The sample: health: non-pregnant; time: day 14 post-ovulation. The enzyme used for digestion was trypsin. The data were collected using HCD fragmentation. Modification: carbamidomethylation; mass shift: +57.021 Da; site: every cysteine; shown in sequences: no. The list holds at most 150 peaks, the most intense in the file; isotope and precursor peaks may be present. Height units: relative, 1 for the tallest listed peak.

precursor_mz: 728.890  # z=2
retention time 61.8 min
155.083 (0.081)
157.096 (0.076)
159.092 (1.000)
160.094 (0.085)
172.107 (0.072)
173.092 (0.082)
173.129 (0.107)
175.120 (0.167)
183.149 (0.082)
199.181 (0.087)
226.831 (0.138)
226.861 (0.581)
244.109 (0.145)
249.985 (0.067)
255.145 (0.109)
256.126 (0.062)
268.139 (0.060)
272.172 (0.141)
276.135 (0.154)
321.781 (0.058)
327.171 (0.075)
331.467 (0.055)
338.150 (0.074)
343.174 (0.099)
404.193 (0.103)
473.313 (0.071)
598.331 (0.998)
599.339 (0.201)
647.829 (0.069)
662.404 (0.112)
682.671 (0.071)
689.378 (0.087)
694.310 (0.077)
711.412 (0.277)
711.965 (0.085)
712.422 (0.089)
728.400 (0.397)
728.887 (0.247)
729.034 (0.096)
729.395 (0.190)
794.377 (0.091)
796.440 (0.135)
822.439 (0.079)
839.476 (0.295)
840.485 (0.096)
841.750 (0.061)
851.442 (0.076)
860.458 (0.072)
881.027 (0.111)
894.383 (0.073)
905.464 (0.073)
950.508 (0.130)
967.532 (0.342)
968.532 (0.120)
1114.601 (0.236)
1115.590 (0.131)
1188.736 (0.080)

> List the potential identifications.
VGWFQQIPGTAPR (prob. 99%)

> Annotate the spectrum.
159.092 → W immonium
598.331 → y6
967.532 → y9
839.476 → y8
711.412 → y7
728.887 → precursor(2+)
1114.601 → y10
599.339 → y6 13C
175.120 → y1
276.135 → internal-FQ
244.109 → internal-GW
272.172 → y2
950.508 → y9-NH3
968.532 → y9 13C
255.145 → y2-NH3
404.193 → internal-FQQ
343.174 → b3
840.485 → y8 13C
160.094 → W immonium 13C
173.092 → internal-TA
155.083 → internal-PG
822.439 → y8-NH3
157.096 → b2

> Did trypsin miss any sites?
There are none.

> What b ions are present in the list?
b2 and b3.